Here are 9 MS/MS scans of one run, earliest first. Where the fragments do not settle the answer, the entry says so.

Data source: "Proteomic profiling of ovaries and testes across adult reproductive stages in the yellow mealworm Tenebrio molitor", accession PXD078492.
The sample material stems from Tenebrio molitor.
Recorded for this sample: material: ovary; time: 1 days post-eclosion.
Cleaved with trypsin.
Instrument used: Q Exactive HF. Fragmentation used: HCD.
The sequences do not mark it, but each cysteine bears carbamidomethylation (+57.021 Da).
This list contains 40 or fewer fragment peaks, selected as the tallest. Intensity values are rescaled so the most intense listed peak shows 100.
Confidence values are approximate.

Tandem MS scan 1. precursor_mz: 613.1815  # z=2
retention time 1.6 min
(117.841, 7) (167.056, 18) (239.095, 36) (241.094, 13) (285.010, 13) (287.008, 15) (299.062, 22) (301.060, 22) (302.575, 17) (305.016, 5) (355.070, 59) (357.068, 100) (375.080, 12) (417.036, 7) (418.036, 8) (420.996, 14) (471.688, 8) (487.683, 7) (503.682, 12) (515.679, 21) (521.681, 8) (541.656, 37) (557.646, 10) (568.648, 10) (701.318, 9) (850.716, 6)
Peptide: no reliable match

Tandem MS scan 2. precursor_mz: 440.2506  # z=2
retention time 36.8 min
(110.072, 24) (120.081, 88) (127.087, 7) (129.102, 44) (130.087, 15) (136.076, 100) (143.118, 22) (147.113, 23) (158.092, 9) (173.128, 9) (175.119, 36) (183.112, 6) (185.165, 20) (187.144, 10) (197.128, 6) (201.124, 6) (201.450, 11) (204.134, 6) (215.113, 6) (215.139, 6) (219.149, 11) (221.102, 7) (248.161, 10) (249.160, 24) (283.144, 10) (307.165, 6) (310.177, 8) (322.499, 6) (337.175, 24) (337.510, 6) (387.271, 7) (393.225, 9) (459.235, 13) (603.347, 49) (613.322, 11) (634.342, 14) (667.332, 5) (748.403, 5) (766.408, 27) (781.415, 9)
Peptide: IYSEIVR 0.75
Annotation: y1 = 175.119, y3 = 387.271, y5 = 603.347, y6 = 766.408, y1-NH3 = 158.092, y6-H2O = 748.403, a2 = 249.160, immonium Y = 136.076

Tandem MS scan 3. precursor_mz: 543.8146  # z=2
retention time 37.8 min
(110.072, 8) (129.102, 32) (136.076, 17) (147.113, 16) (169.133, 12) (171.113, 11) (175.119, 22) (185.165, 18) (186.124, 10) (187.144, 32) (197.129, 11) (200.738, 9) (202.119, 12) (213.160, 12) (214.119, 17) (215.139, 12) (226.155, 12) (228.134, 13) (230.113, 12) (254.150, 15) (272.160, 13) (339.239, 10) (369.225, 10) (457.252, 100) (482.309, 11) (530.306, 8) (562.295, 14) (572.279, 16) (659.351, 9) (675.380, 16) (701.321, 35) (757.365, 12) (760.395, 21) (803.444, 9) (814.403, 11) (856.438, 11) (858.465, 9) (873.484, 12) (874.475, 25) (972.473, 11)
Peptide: VLAQLSTAQR 0.75
Annotation: y1 = 175.119, y5 = 562.295, y6 = 675.380, y7 = 803.444, y8 = 874.475, b2 = 213.160, y4-H2O = 457.252, a2 = 185.165

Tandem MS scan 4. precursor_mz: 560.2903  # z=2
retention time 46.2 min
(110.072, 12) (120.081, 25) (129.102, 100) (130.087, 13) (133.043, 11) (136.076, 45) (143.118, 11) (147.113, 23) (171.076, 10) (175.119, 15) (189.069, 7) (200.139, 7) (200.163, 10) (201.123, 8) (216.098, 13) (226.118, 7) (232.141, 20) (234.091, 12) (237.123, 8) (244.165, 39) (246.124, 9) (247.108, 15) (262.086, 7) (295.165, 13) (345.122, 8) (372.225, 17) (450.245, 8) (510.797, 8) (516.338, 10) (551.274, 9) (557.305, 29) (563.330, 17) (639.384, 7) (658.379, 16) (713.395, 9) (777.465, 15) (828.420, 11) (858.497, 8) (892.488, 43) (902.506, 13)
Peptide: CTTVSVEVPK 0.90
Calculated mass: 1118.5642 Da | Mass error: +1.7 ppm | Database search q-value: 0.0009 | Source protein: K Homology domain-containing protein (GEV33_008791, A0A8J6L9U6) | Taxon: Tenebrio molitor
Annotation: y1 = 147.113, y2 = 244.165, y6 = 658.379, y8 = 858.497, b2 = 262.086, y1-H2O = 129.102, y1-NH3 = 130.087, b3-H2O = 345.122, a1 = 133.043, a2 = 234.091

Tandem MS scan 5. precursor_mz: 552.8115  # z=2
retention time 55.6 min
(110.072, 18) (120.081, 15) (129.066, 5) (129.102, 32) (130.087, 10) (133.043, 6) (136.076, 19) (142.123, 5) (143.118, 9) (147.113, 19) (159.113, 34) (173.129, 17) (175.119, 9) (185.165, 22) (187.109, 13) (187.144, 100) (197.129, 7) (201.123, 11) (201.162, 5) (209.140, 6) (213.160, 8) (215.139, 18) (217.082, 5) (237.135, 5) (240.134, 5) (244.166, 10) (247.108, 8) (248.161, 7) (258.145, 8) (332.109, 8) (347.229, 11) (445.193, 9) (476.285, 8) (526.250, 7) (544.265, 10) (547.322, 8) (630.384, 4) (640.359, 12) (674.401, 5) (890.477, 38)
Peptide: TISEDLVVTK 0.99
Calculated mass: 1103.6074 Da | Mass error: +0.9 ppm | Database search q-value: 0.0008 | Source protein: NEDD8-activating enzyme E1 catalytic subunit (GEV33_011887, A0A8J6L7P1) | Taxon: Tenebrio molitor
Annotation: y1 = 147.113, y2 = 248.161, y3 = 347.229, y8 = 890.477, b2 = 215.139, y1-H2O = 129.102, y1-NH3 = 130.087, b2-H2O = 197.129, a2 = 187.144, int(SED) = 332.109, int(ISED) = 445.193

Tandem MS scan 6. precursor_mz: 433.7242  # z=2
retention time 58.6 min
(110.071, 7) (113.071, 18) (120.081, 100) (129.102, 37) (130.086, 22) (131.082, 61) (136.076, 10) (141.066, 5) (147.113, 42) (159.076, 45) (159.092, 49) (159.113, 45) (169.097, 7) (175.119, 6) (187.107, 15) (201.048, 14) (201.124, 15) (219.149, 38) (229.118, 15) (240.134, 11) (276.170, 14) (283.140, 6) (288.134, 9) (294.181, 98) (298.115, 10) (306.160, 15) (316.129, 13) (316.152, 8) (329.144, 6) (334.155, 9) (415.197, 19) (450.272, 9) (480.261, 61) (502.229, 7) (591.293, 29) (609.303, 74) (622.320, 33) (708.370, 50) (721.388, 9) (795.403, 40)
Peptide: ASVEWFK 0.99
Calculated mass: 865.4334 Da | Mass error: +0.5 ppm | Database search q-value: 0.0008 | Source protein: Inorganic pyrophosphatase (GEV33_007880, A0A8J6LBJ7) | Taxon: Tenebrio molitor
Annotation: y1 = 147.113, y2 = 294.181, y3 = 480.261, y4 = 609.303, y5 = 708.370, y6 = 795.403, b2 = 159.076, y1-H2O = 129.102, y1-NH3 = 130.086, y2-H2O = 276.170, y4-H2O = 591.293, b2-H2O = 141.066, b3-H2O = 240.134, a2 = 131.082, int(SV-CO) = 159.113, int(SV-H2O) = 169.097, int(SV) = 187.107, int(VE-CO) = 201.124, int(VE) = 229.118, int(EW-CO) = 288.134, int(WF-CO) = 306.160, int(EW) = 316.129, int(SVE) = 316.152, int(WF) = 334.155, int(VEW) = 415.197, int(SVEW) = 502.229, immonium F = 120.081, immonium W = 159.092

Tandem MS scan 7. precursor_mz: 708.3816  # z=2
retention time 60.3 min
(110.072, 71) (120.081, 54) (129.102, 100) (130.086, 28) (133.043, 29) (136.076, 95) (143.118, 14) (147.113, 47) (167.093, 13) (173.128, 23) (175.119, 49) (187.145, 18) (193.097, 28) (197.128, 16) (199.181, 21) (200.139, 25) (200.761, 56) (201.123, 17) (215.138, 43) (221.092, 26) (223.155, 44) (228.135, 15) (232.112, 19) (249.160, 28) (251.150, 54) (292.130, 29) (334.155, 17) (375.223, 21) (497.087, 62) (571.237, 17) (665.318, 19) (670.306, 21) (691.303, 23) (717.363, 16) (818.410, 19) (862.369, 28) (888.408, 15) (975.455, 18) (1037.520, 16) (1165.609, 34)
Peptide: HLKEVFDDLATK 0.90
Calculated mass: 1414.7456 Da | Mass error: +2.1 ppm | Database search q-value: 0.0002 | Source protein: Apolipophorin (GEV33_014302, A0A8J6LD42) | Taxon: Tenebrio molitor
Annotation: y1 = 147.113, y9 = 1037.520, y10 = 1165.609, b2 = 251.150, y1-H2O = 129.102, y1-NH3 = 130.086, a2 = 223.155, immonium H = 110.072, immonium F = 120.081

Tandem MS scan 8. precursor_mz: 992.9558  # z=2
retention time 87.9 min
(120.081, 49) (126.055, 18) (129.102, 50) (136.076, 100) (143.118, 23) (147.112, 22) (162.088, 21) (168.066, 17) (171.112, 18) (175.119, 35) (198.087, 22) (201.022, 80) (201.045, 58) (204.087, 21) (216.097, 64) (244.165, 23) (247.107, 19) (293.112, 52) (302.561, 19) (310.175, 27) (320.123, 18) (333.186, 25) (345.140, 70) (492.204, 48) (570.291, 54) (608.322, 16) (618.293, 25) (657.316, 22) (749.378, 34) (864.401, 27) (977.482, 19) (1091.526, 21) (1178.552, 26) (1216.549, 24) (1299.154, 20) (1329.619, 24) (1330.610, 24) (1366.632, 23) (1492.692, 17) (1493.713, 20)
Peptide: AVFGDESTSNLDSTLDASR 0.99
Calculated mass: 1983.9021 Da | Mass error: -2.6 ppm | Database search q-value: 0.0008 | Source protein: Uncharacterized protein (GEV33_008585, A0A8J6LHY3) | Taxon: Tenebrio molitor
Annotation: y1 = 175.119, y3 = 333.186, y7 = 749.378, y8 = 864.401, y9 = 977.482, y10 = 1091.526, y11 = 1178.552, y13 = 1366.632, b2 = 171.112, a2 = 143.118, int(FGD) = 320.123, immonium F = 120.081

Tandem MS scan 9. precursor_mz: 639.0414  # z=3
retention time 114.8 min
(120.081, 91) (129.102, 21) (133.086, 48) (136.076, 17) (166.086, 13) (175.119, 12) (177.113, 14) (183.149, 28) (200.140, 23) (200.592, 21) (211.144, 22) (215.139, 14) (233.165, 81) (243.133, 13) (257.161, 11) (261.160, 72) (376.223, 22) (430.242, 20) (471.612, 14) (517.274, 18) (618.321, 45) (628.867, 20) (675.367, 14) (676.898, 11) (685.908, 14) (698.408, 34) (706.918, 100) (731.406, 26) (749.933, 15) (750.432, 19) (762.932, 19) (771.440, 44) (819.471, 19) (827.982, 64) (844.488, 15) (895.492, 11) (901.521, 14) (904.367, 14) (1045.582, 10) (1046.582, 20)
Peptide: LFIEPIFNLFRPRPR 0.90
Calculated mass: 1914.0992 Da | Mass error: +1.6 ppm | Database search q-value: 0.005 | Source protein: Spermatophorin SP23 (SP23, Q27022) | Taxon: Tenebrio molitor
Annotation: y1 = 175.119, y11 2+ = 706.918, y12 2+ = 771.440, y13 2+ = 827.982, y14 2+ = 901.521, b2 = 261.160, y11-NH3 2+ = 698.408, y12-NH3 2+ = 762.932, y13-NH3 2+ = 819.471, a2 = 233.165, int(PI-CO) = 183.149, int(PI) = 211.144, int(IE-CO) = 215.139, int(IE) = 243.133, immonium F = 120.081